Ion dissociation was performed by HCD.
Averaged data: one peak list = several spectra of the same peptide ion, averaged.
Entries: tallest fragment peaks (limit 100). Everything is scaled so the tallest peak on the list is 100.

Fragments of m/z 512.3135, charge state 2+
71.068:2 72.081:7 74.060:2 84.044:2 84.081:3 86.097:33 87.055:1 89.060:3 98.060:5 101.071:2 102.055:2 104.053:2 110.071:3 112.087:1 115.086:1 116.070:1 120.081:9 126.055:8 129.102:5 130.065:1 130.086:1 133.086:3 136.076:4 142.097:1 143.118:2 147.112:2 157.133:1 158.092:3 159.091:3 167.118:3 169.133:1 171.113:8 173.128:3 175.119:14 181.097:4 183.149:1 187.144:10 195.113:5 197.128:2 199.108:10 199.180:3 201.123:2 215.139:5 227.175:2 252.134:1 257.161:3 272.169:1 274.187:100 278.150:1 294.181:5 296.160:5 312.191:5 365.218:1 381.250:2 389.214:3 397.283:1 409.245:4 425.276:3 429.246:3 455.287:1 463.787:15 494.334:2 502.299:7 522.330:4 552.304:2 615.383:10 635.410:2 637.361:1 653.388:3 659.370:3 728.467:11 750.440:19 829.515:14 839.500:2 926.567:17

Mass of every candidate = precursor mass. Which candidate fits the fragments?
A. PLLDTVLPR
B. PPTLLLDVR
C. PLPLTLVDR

B, which is PPTLLLDVR. Matched b and y ions per candidate: 4 for A, 15 for B and 7 for C.

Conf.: 99%
Fragment annotation:
72.081 → imm(V)
74.060 → imm(T)
86.097 → imm(L/I)
112.087 → imm(R-NH3)
158.092 → y1-NH3
167.118 → a2
171.113 → internal PT-CO
175.119 → y1
181.097 → internal PT-H2O
187.144 → internal TL-CO
195.113 → b2
197.128 → internal TL-H2O
199.108 → internal PT
199.180 → internal LL-CO
215.139 → internal TL
227.175 → internal LL
257.161 → y2-NH3
274.187 → y2
278.150 → b3-H2O
294.181 → internal PTL-H2O
296.160 → b3
312.191 → internal PTL
381.250 → a4
389.214 → y3
409.245 → b4
425.276 → internal PTLL
455.287 → internal LLLD
463.787 → y8 2+
494.334 → a5
502.299 → y4
522.330 → b5
615.383 → y5
635.410 → b6
653.388 → internal PTLLLD
728.467 → y6
750.440 → b7
829.515 → y7
926.567 → y8